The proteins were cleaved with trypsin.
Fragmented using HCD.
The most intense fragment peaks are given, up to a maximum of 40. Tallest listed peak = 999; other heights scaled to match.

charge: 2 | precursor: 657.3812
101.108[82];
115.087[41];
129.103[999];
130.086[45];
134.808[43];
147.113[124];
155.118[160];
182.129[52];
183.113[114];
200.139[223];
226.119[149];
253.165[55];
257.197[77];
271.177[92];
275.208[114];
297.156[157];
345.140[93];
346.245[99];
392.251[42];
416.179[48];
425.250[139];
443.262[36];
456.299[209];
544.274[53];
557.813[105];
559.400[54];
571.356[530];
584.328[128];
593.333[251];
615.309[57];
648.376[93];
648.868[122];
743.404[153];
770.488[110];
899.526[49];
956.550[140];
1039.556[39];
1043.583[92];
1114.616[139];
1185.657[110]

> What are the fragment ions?
ion	m/z
y(1)-H2O	129.10
y(5)	571.36
y(12)^2	593.33
b(2)	200.14
PQA internal	297.16
b(8)	743.40
PQ internal	226.12
y(9)	956.55
y(11)	1114.62
AKPQ internal	425.25
b(12)^2	584.33
y(1)	147.11
parent-NH3^2	648.87
y(2)	275.21
b(2)-NH3	183.11
y(7)	770.49
y(12)	1185.66
y(11)^2	557.81
y(3)	346.25
parent-H2O^2	648.38
ASGE internal	345.14
b(3)	271.18
y(10)	1043.58
a(1)	101.11
y(2)-H2O	257.20
b(7)	615.31
b(3)-H2O	253.17
b(6)	544.27
b(2)-H2O	182.13
y(8)	899.53
y(1)-NH3	130.09
b(11)	1039.56

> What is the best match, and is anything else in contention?
KAASGEAKPQAKK (very high)

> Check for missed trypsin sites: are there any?
After K1 and K12; 2 in total.

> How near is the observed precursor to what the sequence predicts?
Since the calculated m/z is 657.3804, the error works out to +1.2 ppm.

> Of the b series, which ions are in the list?
b2, b3, b6, b7, b8, b11 and b12.

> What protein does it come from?
Histone H1.2 (H1-2, P15864), residues 110 to 122.